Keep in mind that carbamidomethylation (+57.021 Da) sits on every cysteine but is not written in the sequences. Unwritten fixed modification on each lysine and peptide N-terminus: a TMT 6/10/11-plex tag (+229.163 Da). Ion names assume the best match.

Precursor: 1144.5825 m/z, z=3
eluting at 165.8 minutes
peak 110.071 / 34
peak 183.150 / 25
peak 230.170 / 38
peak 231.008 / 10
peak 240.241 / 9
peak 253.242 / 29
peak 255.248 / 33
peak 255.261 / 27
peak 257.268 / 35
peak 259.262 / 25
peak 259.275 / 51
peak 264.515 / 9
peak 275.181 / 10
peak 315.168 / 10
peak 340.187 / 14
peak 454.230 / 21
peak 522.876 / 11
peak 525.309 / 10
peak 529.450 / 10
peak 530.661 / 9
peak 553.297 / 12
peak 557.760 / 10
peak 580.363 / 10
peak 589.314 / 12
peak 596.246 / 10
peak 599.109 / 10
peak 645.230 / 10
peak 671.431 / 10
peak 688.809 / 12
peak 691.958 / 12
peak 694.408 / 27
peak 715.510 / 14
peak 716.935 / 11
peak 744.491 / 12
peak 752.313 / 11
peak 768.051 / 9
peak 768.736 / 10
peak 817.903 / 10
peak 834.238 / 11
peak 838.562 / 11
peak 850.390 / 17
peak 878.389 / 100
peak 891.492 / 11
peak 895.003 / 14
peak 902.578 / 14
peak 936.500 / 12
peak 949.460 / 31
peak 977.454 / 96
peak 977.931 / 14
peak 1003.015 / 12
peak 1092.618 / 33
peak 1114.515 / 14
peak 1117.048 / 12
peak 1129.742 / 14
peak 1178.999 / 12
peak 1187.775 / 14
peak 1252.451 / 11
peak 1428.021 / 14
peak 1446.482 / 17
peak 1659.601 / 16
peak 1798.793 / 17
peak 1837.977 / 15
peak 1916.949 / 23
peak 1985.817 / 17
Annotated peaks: y_3 +GFK = 580.36; y_5 +GG = 694.41; y_9 = 1092.62; b_4 = 589.31; b_6 +CE = 878.39; b_7 +V = 977.45; b_8 +H = 1114.52; b_8++ = 557.76; b_10++ +FD = 688.81; a_6 = 850.39; a_7 = 949.46; internal PIE = 340.19; internal PIEN = 454.23; internal PIENV = 553.30; immonium H = 110.07; tag ion = 230.17
Ranking:
1. GSNTCEVHFDNTPVPIENVIGEVGGGFK	fairly confident
Modifications: only the fixed ones; Elemental formula: C145[13C]8H237N37[15N]2O48S; Monoisotopic mass: 3430.7233 Da; Mass error: +0.7 ppm; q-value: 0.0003; Protein: Acyl-CoA dehydrogenase family member 9 (MGAL_10B005387, A0A8B6GUY1); Position in protein: 294-321; Stretches of unproven order: G1-T4, C5-E6, F9-D10, N11-V19, I20-V23, G26-K28

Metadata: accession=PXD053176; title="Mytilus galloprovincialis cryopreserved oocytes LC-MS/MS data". Taxon: Mytilus galloprovincialis. Conditions of this sample: material: oocytes; multiplexed conditions: seawater control, DMSO 1.5 M, ethylene glycol 1.5 M, each cryoprotectant with flash freezing or monitored slow freezing; fraction: 4. Proteins were subjected to digestion with trypsin. Mass spectrometer: LTQ Orbitrap Elite.